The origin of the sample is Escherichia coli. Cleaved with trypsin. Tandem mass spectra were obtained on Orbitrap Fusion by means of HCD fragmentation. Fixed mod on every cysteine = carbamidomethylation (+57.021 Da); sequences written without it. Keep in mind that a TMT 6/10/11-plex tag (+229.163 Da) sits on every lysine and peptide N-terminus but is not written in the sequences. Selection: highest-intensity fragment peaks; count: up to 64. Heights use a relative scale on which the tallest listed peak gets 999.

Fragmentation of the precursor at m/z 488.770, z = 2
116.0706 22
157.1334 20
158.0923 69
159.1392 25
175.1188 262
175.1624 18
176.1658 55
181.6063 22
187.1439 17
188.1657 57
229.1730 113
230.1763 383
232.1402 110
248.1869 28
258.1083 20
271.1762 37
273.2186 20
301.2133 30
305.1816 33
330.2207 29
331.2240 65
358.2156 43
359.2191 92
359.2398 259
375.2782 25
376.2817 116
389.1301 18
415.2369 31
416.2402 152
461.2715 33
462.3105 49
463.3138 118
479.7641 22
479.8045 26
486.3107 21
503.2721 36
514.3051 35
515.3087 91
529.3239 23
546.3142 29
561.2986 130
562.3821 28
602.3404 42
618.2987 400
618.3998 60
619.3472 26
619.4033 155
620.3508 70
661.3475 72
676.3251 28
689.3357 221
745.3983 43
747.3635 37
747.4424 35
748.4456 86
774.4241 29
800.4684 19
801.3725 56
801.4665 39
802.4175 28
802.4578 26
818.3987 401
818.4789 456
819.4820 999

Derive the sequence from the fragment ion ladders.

The precursor is at m/z 488.770, its charge is 2+, and its neutral mass is 975.525 Da.

y ladder (C-terminus first), start = water + proton (19.018):
y1 175.1188: +156.1010 = R
y3 359.2398: +184.1210 = perhaps A + L/I (order unknown)
y5 561.2986: +202.0588 = perhaps A + M, or D + S (order unknown)
y6 676.3251: +115.0265 = D
Gap from the last y ion to MH+: 300.21 = A with the terminal +229.16

In the b series, reading runs from the N-terminus and begins at a proton (1.007):
b ion 416.2402: +415.2329 = perhaps W, or A + D, or E + G, after taking off the terminal +229.16 (order unknown)
b ion 503.2721: +87.0319 = S
b ion 618.2987: +115.0266 = D
b ion 689.3357: +71.0370 = A
b ion 802.4175: +113.0818 = L/I
Remaining mass between the last b ion and MH+ - H2O: 156.10 = R

Result: ADSDALR, 975.519 Da (calculated). The ladders do not distinguish L from I.

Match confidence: confident
Fragment matches:
- 158.0923: y1-17
- 175.1188: y1
- 271.1762: y2-17
- 359.2398: y3
- 389.1301: int. DSDA
- 416.2402: b2
- 479.7641: prec-18^2
- 503.2721: b3
- 561.2986: y5
- 618.2987: b4
- 676.3251: y6
- 689.3357: b5
- 774.4241: a6
- 802.4175: b6